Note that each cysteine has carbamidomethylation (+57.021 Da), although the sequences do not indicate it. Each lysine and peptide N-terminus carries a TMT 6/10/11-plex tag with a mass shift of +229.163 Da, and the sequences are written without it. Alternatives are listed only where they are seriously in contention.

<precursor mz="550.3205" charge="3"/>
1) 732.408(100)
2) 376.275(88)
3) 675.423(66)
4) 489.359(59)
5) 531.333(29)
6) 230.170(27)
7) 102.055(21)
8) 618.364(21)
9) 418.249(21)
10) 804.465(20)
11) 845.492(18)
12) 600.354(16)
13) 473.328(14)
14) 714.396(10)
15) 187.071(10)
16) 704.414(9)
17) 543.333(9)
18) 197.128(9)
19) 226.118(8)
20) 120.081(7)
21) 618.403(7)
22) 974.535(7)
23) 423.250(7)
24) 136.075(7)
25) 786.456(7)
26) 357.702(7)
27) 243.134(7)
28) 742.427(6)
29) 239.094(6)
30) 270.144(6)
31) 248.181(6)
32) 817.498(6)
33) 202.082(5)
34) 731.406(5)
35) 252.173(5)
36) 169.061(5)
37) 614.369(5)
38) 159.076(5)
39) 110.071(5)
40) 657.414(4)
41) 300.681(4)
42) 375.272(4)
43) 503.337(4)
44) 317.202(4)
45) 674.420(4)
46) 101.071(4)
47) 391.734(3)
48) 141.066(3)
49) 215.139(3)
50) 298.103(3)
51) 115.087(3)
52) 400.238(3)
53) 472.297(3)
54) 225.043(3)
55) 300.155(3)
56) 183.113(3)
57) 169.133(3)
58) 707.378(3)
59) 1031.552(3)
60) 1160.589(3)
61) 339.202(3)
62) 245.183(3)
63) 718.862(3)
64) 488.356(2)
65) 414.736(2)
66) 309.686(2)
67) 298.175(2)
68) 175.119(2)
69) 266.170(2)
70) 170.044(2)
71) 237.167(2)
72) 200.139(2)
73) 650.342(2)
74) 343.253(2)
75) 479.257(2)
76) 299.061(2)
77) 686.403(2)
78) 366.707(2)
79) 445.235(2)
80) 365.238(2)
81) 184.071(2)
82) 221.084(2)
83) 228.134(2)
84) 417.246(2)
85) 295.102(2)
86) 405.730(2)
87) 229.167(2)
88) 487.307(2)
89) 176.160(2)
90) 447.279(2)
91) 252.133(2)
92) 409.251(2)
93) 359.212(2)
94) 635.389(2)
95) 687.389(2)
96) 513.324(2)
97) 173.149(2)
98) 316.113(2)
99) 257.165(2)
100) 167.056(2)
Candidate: STLSNLEGELK
Confidence: 99%
Other possibilities: none found
Formula: C66[13C]8H127N15[15N]2O24
Mass error: -3.2 ppm
Matched intensity: 74%
Cleavages seen: 10 of 10
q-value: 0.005
Neutral mass: 1647.940 Da
Order not fixed by the main ion series: none
Annotated peaks: 102.055 = imm E | 159.076 = int. EG-CO | 169.061 = int. EG-H2O | 184.071 = int. SN-H2O | 187.071 = int. EG | 197.128 = int. TL-H2O | 200.139 = int. NL-CO | 202.082 = int. SN | 215.139 = int. TL | 228.134 = int. NL | 230.170 = intact tag | 243.134 = int. LE | 245.183 = y2++ | 298.103 = int. EGE-H2O | 300.155 = int. LEG | 316.113 = int. EGE | 317.202 = b1 | 376.275 = y1 | 400.238 = b2-H2O | 418.249 = b2 | 489.359 = y2 | 503.337 = a3 | 513.324 = b3-H2O | 531.333 = b3 | 600.354 = b4-H2O | 618.364 = b4 | 618.403 = y3 | 657.414 = y4-H2O | 675.423 = y4 | 704.414 = a5 | 714.396 = b5-H2O | 732.408 = b5 | 786.456 = y5-H2O | 804.465 = y5 | 817.498 = a6 | 845.492 = b6 | 974.535 = b7 | 1031.552 = b8 | 1160.589 = b9

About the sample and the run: The sample was prepared from Eriocheir sinensis. Enzymatic digestion was performed using trypsin. Acquisition: HCD on Q Exactive HF.